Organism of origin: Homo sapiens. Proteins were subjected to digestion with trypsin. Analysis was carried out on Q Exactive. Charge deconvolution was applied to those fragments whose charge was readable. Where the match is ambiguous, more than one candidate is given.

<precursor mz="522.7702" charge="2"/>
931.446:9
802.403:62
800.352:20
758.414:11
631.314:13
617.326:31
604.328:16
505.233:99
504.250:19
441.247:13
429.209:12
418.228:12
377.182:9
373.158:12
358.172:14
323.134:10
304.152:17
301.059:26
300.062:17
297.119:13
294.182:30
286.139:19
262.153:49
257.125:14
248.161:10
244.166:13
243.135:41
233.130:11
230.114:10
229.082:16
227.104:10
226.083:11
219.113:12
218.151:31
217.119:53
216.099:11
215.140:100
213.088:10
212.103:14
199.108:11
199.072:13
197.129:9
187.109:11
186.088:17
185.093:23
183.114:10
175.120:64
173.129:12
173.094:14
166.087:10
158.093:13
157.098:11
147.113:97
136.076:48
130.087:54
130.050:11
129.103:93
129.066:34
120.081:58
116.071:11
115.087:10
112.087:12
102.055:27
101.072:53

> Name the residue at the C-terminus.
Residue: lysine (K).

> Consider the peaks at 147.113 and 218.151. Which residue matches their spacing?
The spacing of 71.038 matches alanine (A), whose residue mass is 71.037.

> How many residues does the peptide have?
10 amino acid residues.

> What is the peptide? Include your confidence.
  LEGQAQAEAK 99%

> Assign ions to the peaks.
101.072 = immonium Q | 102.055 = immonium E | 129.103 = y1-H2O | 130.087 = y1-NH3 | 147.113 = y1 | 215.140 = a2 | 218.151 = y2 | 243.135 = b2 | 257.125 = internal GQA | 418.228 = y4 | 617.326 = y6 | 802.403 = y8 | 931.446 = y9

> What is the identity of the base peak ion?
That's a2 at m/z 215.140, in other words the first 2 residues (LE), charge 1+, minus CO.

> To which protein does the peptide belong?
Pescadillo homolog (PES1, O00541), residues 250 to 259.